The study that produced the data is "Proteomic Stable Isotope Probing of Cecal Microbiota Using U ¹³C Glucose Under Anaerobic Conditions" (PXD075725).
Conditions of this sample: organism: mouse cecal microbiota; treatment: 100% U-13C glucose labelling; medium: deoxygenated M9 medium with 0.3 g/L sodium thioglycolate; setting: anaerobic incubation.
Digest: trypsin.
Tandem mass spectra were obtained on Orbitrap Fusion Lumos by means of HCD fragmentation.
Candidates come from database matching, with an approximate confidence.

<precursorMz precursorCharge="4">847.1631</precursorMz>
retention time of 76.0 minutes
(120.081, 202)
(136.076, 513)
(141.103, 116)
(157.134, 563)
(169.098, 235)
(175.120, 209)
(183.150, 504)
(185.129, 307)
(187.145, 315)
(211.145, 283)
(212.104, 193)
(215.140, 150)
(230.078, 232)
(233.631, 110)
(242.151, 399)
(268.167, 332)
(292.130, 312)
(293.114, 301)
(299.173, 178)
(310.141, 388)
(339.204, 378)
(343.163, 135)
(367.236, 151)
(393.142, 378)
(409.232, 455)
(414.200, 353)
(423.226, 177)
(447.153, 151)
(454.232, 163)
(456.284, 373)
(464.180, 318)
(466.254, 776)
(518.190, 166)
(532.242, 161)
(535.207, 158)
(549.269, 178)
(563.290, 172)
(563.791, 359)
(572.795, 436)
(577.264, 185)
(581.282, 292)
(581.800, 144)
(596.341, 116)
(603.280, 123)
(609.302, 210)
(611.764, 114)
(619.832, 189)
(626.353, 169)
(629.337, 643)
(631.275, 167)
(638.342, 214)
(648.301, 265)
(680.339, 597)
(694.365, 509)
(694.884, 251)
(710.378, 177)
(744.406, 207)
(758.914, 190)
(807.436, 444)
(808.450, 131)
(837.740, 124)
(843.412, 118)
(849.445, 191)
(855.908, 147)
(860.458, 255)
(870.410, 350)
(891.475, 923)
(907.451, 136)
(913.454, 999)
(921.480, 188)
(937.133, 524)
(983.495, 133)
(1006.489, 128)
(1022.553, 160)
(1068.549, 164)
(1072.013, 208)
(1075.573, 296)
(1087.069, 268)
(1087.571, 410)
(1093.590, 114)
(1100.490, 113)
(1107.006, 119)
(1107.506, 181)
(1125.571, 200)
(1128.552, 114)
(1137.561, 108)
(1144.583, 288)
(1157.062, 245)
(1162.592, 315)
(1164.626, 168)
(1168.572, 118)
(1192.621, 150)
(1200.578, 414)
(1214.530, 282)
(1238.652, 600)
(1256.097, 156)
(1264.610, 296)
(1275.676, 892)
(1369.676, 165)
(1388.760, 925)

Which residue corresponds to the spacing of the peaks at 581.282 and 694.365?
Subtraction gives 113.083, which matches the residue mass of leucine or isoleucine (L/I) (113.084).

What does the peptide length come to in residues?
The peptide has 31 residues.

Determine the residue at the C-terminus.
It is arginine (R).

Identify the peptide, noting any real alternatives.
{"ALNDYAPIQSGIMSTIHAYTGDQMILDGPHR": "secure, 99%"}

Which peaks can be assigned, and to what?
136.076: Y immonium; 157.134: a2; 175.120: y1; 185.129: b2; 233.631: y4++; 299.173: b3; 339.204: PIQ internal; 343.163: LND internal; 393.142: NDY internal; 409.232: y3; 414.200: b4; 464.180: NDYA internal; 466.254: y4; 549.269: a5; 577.264: b5; 581.282: y5; 596.341: PIQSGI internal; 631.275: b6-NH3; 648.301: b6; 694.365: y6; 843.412: y23+++; 855.908: y15++; 913.454: y25+++; 937.133: y26+++; 1006.489: y18++; 1072.013: y19++; 1128.552: y20++; 1157.062: y21++; 1200.578: y22++; 1256.097: y23-NH3++; 1264.610: y23++; 1369.676: y25++

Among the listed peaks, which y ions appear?
y1, y3, y4, y5, y6, y15, y18, y19, y20, y21, y22, y23, y25 and y26.